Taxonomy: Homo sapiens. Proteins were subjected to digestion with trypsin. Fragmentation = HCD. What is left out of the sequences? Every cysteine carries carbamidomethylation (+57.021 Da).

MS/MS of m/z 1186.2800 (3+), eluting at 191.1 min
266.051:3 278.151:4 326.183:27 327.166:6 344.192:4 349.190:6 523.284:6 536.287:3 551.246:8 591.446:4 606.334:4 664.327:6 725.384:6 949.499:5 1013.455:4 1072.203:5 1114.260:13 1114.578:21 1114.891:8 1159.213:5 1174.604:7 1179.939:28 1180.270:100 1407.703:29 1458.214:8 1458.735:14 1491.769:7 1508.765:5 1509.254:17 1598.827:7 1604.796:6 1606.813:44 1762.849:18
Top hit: QSKPVTTPEEIAQVATISANGDKEIGNIISDAMK via the M+1 peak, good
Calculated monoisotopic mass: 3554.8138 Da | Intensity explained: 78% | Source protein: 60 kDa heat shock protein, mitochondrial (HSPD1, P10809) | Taxon: Homo sapiens
Peak assignments:
  278.151 y2
  326.183 b3-H2O
  327.166 b3-NH3
  344.192 b3
  349.190 y3
  523.284 b5-NH3
  551.246 y5
  664.327 y6
  725.384 b7-NH3
  1174.604 b23-H2O++
  1179.939 parent-H2O+++
  1180.270 parent-NH3+++
  1407.703 y27++
  1458.214 y28++
  1491.769 b14-NH3
  1508.765 y29++
  1509.254 y29++ 13C
  1604.796 y15
  1606.813 y31++
  1762.849 y17